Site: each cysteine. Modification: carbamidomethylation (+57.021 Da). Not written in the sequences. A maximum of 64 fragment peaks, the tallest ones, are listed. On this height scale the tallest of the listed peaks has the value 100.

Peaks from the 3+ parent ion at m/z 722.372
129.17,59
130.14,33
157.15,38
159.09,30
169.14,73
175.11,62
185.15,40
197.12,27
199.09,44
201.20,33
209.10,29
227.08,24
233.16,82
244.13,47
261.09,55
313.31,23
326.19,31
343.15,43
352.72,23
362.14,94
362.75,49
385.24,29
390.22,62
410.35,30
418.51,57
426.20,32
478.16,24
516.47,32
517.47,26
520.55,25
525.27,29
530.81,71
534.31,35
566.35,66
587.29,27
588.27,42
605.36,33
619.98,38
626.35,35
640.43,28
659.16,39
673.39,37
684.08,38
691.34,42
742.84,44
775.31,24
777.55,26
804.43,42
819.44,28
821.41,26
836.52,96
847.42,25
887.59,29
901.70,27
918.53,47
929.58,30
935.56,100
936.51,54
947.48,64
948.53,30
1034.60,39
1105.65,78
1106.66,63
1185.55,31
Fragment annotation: y1 +R 175.11; y5 626.35; y7 +IP 836.52; y8 +V 935.56; y9 +V 1034.60; y10 +A 1105.65; b2 +M(ox)L 261.09; b3 +E 390.22; b5 +SQ 605.36; b6^2+ +V 352.72; b7 +D 819.44; b7^2+ 410.35; b8 +Q 947.48; b9^2+ +I 530.81; b10^2+ +A 566.35; y1-H2O 157.15; b5-H2O 587.29; a2 233.16; a3 or y6^2+ 362.14; y8 isotope 936.51; b8 isotope 948.53; y10 isotope 1106.66
Interpretation: M(ox)LESQVDQIAVVIPAHNER
Probability: 0.99
Mods: oxidation on M1
Molecular formula: C92H153N27O31S
Explained intensity: 45%
Bond coverage: 12 of 18
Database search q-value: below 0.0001
Protein match: 4,4'-diaponeurosporenoate glycosyltransferase (MSMEG_1097, A0QRF4)
Location: 1-19
Species: Mycolicibacterium smegmatis

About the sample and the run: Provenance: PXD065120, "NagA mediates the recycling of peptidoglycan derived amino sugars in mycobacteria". The origin of the sample is Mycolicibacterium smegmatis. Whole-cell proteomics of Mycobacterium smegmatis wild type and a nagA deletion mutant grown in 7H9 medium to mid-exponential phase. The study asks how loss of the GlcNAc-6-P deacetylase NagA changes cell wall related protein abundance. Sample details: material: whole cells; medium: Middlebrook 7H9; time: mid-exponential phase (OD600 0.8); genotype: wild type. The peptides come from proteins digested with trypsin. Measured on Orbitrap Fusion. Fragment tolerance: 0.5 m/z.